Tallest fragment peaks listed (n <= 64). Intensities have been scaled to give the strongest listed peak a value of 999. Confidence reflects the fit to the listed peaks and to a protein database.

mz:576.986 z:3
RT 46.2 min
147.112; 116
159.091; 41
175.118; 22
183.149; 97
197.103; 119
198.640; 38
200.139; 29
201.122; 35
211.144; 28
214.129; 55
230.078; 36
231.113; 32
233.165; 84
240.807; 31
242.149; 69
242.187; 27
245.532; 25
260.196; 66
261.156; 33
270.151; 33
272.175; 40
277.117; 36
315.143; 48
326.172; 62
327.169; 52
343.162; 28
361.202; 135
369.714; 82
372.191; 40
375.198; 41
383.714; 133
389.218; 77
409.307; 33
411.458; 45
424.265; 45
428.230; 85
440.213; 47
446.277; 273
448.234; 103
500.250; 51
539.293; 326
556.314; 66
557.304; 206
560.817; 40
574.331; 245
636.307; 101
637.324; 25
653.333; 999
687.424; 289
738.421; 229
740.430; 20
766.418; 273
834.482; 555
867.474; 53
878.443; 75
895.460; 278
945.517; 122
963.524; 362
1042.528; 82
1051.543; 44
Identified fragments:
b6: 653.333
y6: 834.482
y7: 963.524
b5: 539.293
y5: 687.424
b8: 895.460
y3: 446.277
b7: 766.418
y4: 574.331
a7: 738.421
y4-NH3: 557.304
b7^2: 383.714
y7-H2O: 945.517
b2-NH3: 197.103
y1: 147.112
b8^2: 448.234
b6-NH3: 636.307
internal-PL-CO: 183.149
internal-LQW: 428.230
b9: 1042.528
internal-FLQ: 389.218
b8-NH3: 878.443
internal-LQ: 242.149
y2: 260.196
internal-PLD: 326.172
b2: 214.129
b6^2: 327.169
internal-QW: 315.143
internal-PLDN: 440.213
b4: 424.265
b7-NH3^2: 375.198
W immonium: 159.091
internal-EF: 277.117
internal-DN: 230.078
b5^2: 270.151
internal-LDN: 343.162
internal-PL: 211.144
y2-H2O: 242.187
Sequences that fit:
- GRPLDNLEFLQWLK	99%
Chemical formula: C81H125N21O21
Backbone bonds with an ion: 11 of 13
Observed mass: 1727.936 Da
Order not fixed by the main ion series: G1-R2, P3-L4

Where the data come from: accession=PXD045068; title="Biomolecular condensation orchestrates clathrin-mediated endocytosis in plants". This one is from Arabidopsis thaliana. Sample conditions: strain: PSB-D; material: cell suspension culture. The peptides result from digestion with trypsin. The instrument used was Q Exactive.